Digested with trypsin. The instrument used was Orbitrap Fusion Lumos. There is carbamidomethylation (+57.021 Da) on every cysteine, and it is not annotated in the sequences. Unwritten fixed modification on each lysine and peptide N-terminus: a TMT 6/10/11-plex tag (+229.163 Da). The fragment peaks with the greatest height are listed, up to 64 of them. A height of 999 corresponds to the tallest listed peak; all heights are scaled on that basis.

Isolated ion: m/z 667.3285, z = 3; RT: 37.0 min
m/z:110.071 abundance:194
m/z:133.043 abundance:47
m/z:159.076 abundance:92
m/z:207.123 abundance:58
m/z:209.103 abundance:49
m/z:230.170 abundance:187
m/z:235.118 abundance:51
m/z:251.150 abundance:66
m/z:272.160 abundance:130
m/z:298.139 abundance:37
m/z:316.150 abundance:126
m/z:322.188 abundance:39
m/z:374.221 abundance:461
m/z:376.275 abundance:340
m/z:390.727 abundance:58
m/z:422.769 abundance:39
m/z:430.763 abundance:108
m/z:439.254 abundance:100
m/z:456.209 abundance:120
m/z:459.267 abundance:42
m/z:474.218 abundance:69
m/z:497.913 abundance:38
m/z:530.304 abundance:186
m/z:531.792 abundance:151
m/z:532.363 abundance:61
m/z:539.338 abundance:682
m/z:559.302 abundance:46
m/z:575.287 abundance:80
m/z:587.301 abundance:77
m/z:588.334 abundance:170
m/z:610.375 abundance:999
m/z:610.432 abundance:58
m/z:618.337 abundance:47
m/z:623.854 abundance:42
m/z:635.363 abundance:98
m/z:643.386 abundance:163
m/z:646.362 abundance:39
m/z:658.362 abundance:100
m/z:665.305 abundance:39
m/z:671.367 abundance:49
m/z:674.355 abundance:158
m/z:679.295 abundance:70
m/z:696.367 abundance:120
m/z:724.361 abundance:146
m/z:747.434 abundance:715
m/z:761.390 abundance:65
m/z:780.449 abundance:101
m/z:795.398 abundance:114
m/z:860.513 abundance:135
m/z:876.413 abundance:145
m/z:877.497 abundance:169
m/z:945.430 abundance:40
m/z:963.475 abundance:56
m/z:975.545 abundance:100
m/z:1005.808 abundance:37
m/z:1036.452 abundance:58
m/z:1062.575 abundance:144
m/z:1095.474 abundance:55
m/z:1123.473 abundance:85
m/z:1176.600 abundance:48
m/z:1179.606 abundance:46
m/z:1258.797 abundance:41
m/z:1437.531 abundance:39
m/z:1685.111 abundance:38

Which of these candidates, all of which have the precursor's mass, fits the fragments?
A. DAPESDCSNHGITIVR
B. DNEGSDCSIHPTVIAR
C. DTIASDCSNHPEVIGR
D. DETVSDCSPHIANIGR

D fits best. For the b and y ions, the match counts are 0 for A, 0 for B, 0 for C and 14 for D.

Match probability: 99%
Interpreted peaks: {"459.27": "y4", "530.30": "y5", "643.39": "y6", "780.45": "y7", "390.73": "y7²⁺", "877.50": "y8", "439.25": "y8²⁺", "575.29": "b3", "674.36": "b4", "761.39": "b5", "876.41": "b6", "1036.45": "b7", "1123.47": "b8", "679.30": "b10²⁺", "646.36": "a4", "1095.47": "a8", "322.19": "int(HIA)", "110.07": "Imm-H", "133.04": "Imm-C(cam)", "230.17": "intact tag"}